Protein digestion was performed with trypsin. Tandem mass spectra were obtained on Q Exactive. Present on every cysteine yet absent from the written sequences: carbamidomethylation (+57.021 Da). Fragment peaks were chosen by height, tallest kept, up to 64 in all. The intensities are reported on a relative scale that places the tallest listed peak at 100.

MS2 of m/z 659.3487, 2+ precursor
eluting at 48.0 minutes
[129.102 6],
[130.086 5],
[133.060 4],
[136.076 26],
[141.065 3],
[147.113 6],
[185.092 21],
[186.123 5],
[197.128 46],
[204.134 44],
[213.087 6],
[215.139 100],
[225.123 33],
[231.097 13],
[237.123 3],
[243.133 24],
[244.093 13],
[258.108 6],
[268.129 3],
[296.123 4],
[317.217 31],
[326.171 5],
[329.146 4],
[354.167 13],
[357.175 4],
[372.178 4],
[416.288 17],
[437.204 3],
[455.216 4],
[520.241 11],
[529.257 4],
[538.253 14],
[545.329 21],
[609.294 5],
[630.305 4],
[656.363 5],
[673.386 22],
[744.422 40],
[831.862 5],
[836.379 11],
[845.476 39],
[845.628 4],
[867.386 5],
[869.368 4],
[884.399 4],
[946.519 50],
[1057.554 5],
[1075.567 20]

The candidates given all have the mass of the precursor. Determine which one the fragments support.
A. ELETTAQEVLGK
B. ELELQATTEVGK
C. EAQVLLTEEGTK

Pick A, ELETTAQEVLGK.

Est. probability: 0.99
Annotation: 129.102 [y1-H2O], 130.086 [y1-NH3], 147.113 [y1], 186.123 [y2-H2O], 204.134 [y2], 213.087 [ET-H2O internal], 215.139 [a2], 225.123 [b2-H2O], 231.097 [ET internal], 243.133 [b2], 258.108 [QE internal], 317.217 [y3], 329.146 [AQE internal], 354.167 [b3-H2O], 357.175 [QEV internal], 372.178 [b3], 416.288 [y4], 455.216 [b4-H2O], 545.329 [y5], 656.363 [y6-NH3], 673.386 [y6], 744.422 [y7], 845.476 [y8], 884.399 [b8-H2O], 946.519 [y9], 1057.554 [y10-H2O], 1075.567 [y10]